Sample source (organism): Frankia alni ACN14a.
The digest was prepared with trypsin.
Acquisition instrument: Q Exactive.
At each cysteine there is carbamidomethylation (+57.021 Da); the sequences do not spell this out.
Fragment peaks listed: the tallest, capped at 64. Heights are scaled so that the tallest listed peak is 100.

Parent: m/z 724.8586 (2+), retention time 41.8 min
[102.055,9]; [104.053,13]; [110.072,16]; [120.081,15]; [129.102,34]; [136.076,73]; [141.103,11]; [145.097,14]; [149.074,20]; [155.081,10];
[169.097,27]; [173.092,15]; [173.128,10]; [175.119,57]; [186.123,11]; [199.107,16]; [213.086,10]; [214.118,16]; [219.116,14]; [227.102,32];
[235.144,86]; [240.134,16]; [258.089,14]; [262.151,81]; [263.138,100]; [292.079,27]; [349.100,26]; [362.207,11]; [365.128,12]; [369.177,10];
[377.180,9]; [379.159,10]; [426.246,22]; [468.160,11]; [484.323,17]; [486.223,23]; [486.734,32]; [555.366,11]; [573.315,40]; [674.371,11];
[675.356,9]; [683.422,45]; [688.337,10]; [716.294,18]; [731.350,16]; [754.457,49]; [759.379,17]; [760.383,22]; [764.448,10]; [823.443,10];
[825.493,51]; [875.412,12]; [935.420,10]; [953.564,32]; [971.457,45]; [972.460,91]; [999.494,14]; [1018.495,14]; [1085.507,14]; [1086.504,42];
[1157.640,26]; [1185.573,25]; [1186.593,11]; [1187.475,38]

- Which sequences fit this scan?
  MCGFQAAGAAPIVR
Estimated probability: 99%

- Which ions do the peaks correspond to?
  175.119 y1; 484.323 y4; 555.366 y5; 683.422 y7; 754.457 y8; 825.493 y9; 953.564 y10; 1157.640 y12; 292.079 b2; 349.100 b3; 240.134 int. AAP; 365.128 int. CGF; 104.053 imm M; 120.081 imm F
Likely interfering peptide: VYVNPDADFPGPR (2+), giving 263.138 b2; 362.207 b3; 426.246 y4; 573.315 y5; 688.337 y6; 759.379 y7; 971.457 y9; 1085.507 y10